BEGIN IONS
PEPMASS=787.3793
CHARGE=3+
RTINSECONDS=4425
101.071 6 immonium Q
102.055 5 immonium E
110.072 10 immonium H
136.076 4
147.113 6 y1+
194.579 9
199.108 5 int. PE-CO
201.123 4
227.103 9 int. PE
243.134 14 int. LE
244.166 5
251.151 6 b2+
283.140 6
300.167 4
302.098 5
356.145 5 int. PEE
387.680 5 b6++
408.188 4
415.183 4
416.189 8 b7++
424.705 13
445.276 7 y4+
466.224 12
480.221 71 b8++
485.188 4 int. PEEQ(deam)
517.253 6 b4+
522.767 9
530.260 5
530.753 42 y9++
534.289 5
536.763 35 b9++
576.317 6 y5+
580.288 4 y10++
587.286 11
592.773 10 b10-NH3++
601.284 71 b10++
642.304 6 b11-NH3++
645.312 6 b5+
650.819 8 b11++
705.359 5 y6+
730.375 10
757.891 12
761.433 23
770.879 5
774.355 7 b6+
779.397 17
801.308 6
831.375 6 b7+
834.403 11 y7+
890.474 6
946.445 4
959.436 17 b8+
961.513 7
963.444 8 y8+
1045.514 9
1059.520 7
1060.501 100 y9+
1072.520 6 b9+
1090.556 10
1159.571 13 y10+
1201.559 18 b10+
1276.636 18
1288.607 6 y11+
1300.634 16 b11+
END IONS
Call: HLEHQEGQLEVPEEQ(deam)MGQLK
Confidence in the match: high, 99%
Mods: deamidation on Q15
Elemental formula: C100H158N28O36S
Calculated monoisotopic mass: 2359.1114 Da
Error: +2.0 ppm
Cleavages seen: 15 of 19
Species: Homo sapiens
Order taken from the database: H1-L2, E3-H4, G17-L19

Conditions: Material from Homo sapiens was analysed. Sample details: material: saliva; clinical group: healthy; fraction: 1. Proteins were proteolysed with trypsin. Fragmentation used: HCD.